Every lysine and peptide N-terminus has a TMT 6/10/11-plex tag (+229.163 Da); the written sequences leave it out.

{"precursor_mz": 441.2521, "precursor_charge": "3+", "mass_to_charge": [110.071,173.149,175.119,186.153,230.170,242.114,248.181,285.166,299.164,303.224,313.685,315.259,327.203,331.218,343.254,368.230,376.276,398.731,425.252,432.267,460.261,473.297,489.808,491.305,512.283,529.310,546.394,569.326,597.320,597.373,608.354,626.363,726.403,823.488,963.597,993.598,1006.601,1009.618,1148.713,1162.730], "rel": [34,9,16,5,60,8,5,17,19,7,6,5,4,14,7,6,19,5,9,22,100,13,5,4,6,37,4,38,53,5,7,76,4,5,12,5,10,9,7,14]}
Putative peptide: TEHVPSGPLR - 0.99
Modified residues: only the fixed ones | Chemical formula: C55[13C]4H97N16[15N]O17 | Share of listed intensity explained: 75% | Cleavages seen: 6 of 9 | Protein: Proline rich coiled-coil 2C (PRRC2C, A0A8C0SKS8) | Species: Canis lupus | Stretches of unproven order: S6-L9
Labelled peaks:
110.071 Imm-H
175.119 y(1)
230.170 cleaved tag
242.114 internal PSG
299.164 b(3)^2
303.224 a(1)
313.685 y(6)^2
331.218 b(1)
368.230 y(3)-NH3
425.252 y(4)-NH3
432.267 a(2)
460.261 b(2)
512.283 y(5)-NH3
529.310 y(5)
569.326 a(3)
597.320 b(3)
608.354 y(6)-H2O
626.363 y(6)

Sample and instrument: Sample organism: Canis lupus familiaris. Recorded for this sample: strain: MDCK-II. Proteolysis was carried out with trypsin. Instrument = Orbitrap Fusion Lumos.